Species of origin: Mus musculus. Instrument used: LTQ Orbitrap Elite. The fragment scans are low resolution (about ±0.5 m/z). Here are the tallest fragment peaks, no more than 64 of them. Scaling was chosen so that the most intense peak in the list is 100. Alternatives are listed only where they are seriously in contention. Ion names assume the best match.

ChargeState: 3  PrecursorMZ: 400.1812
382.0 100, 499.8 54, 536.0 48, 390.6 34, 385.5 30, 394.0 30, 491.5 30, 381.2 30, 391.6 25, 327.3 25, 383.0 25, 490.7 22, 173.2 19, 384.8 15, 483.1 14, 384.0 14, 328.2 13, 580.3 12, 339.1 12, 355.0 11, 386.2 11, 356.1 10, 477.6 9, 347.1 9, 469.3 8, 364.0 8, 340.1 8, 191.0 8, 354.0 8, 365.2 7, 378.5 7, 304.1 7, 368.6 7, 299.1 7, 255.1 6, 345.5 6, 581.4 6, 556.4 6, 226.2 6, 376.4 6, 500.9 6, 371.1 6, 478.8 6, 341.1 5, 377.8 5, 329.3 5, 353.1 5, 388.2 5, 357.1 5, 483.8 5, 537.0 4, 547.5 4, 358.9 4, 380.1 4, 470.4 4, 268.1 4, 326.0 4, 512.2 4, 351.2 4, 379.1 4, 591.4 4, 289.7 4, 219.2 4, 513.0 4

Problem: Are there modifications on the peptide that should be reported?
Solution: Yes. On the peptide: phosphorylation on T11.

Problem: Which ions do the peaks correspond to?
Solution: y3+ +LT(ph)R at 469.3 | y10++ at 536.0 | y2-NH3+ at 339.1 | y4-H2O+ at 580.3 | y4-H2O+ M+1 at 581.4

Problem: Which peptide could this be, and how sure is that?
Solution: {"GAAGGVMGELT(ph)R": 0.85}

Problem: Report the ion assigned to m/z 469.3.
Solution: The annotation at m/z 469.3 is y3+, which stands for the last 3 residues (LTR), charge 1+.